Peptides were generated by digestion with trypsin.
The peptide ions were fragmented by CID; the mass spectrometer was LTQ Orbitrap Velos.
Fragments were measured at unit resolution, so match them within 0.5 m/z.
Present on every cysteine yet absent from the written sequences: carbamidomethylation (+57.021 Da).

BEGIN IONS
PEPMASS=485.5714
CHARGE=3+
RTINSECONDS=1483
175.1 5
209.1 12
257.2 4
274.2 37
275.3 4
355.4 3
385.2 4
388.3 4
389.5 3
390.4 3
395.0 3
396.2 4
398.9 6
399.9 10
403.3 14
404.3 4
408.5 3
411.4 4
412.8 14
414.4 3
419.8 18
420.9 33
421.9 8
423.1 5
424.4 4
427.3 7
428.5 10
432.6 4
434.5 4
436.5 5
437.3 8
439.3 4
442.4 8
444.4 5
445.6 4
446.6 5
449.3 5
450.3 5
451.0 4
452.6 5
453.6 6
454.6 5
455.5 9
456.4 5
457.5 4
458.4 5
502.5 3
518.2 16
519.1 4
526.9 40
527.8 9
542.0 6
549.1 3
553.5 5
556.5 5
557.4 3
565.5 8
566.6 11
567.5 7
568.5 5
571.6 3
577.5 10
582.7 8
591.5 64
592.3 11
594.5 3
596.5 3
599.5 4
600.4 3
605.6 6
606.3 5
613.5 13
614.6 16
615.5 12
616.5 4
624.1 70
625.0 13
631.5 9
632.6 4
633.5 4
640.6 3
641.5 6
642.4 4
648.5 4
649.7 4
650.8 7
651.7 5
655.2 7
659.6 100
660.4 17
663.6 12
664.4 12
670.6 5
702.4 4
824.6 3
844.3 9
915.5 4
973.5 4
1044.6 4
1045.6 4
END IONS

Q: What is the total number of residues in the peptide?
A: Length: 12 residues.

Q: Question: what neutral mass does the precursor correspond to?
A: 1453.692 Da, calculated as (m/z − 1.00728) × 3.

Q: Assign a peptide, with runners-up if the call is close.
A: HANSREEIDEVR
Probability correct: 99%
Next best: nothing close

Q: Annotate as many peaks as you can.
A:
y1 175.1
y2 274.2
y3 403.3
y4 518.2
y5 631.5
y10++ 624.1
y11++ 659.6
b2 209.1
b7++ 412.8
b9++ 526.9
b10++ 591.5
y5-H2O 613.5
y9++ or b5 566.6
y3 iso1 404.3
y4 iso1 519.1
y5 iso1 632.6

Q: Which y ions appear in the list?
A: y1, y2, y3, y4, y5, y10 and y11.

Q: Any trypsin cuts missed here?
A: n = 1; after R5.

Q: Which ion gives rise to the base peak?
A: m/z 659.6 is assigned as y11++, that is, the last 11 residues (ANSREEIDEVR), charge 2+.

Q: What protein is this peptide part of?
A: Elongation factor G (fusA, Q601W8, Mesomycoplasma hyopneumoniae), residues 356 to 367.